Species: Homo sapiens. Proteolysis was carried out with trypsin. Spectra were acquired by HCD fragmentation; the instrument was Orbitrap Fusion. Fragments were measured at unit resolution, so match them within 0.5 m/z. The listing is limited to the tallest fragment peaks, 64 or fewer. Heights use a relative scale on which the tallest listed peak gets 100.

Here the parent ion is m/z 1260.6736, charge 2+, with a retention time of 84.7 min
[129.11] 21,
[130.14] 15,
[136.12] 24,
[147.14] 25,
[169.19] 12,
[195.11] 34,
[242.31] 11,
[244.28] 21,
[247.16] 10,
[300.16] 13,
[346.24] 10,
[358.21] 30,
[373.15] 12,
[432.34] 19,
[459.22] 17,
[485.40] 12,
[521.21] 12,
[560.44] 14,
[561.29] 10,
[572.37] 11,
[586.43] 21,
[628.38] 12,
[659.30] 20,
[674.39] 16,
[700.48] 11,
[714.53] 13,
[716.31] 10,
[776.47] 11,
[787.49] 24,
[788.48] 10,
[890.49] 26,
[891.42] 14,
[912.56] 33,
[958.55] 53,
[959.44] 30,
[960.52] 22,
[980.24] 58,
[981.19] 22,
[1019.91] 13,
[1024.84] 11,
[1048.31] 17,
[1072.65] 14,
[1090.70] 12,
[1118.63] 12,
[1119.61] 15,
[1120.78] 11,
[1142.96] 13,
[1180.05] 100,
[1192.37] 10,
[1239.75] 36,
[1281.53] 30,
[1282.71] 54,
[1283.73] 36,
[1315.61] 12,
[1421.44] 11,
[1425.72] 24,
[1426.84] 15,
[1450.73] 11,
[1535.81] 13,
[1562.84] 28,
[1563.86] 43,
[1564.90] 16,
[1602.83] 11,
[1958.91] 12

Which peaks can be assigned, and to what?
129.11,a1 or y1-H2O
136.12,Y immonium
147.14,y1
242.31,a2
432.34,y4
560.44,y5
628.38,b6
659.30,y6
890.49,b8
891.42,b8 isotope
958.55,y9
959.44,y9 isotope
1090.70,a10
1118.63,b10
1239.75,y12
1281.53,b11
1562.84,b14

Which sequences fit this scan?
RLLSSAFDEVYPALPSDVQTAIK (0.99)

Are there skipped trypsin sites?
missed=1; after R1.

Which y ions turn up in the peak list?
y1, y4, y5, y6, y9 and y12.

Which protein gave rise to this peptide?
Importin-5 (IPO5, O00410), residues 68 to 90.

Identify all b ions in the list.
b6, b8, b10, b11 and b14.